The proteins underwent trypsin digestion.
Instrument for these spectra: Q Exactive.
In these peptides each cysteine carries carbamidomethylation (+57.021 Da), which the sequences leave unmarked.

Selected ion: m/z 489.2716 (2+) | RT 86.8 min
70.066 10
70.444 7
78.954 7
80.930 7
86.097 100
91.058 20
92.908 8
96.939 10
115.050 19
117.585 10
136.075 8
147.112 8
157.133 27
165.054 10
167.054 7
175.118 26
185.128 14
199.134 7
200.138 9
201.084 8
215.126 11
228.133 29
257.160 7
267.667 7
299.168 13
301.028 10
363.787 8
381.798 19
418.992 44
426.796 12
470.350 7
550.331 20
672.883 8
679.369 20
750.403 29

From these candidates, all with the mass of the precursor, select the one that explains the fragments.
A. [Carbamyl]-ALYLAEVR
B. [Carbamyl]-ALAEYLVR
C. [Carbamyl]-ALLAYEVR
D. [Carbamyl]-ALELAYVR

Chosen: B ([Carbamyl]-ALAEYLVR).

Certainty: good, 85%
Ion assignments: 86.097 [immonium L/I] | 750.403 [y6] | 228.133 [b2] | 157.133 [LA-CO internal] | 175.118 [y1] | 679.369 [y5] | 550.331 [y4] | 115.050 [b1] | 185.128 [LA internal] | 299.168 [b3] | 200.138 [a2] | 201.084 [AE internal] | 136.075 [immonium Y] | 257.160 [y2-NH3]